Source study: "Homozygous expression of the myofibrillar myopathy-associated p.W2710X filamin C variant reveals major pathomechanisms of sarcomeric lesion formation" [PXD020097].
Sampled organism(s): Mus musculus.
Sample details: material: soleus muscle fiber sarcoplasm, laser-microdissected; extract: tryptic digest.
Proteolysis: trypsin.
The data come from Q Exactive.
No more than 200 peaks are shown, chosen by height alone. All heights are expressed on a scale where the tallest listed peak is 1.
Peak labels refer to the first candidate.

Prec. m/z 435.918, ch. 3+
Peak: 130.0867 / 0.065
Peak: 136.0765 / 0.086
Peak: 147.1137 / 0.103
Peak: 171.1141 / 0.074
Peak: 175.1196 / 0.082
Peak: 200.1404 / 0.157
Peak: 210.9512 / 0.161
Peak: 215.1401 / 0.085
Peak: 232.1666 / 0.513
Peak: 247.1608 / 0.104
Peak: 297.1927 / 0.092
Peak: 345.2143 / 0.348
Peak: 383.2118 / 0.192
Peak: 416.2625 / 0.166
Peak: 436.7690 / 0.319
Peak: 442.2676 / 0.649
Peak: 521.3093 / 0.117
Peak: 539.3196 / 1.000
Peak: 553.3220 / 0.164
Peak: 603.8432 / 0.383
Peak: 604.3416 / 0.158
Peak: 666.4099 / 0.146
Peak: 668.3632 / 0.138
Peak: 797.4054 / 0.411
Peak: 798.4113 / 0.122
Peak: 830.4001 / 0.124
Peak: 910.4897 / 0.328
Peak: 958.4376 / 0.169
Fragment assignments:
* 130.0867 = y1-NH3
* 147.1137 = y1
* 200.1404 = int. AK
* 297.1927 = int. PAK
* 345.2143 = y3
* 442.2676 = y4
* 521.3093 = y5-H2O
* 539.3196 = y5
* 603.8432 = y11^2
* 604.3416 = y11^2 iso1
* 668.3632 = y6
* 797.4054 = y7
* 798.4113 = y7 iso1
* 910.4897 = y8
First choice: VPAKIEEPPPTK
Est. probability: 99%
Molecular formula: C60H100N14O18
Calculated mass: 1304.7340 Da
Intensity explained: 63%
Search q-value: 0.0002
Protein's organism: Mus musculus
Residues whose order the peaks leave open: P2-K4, P10-T11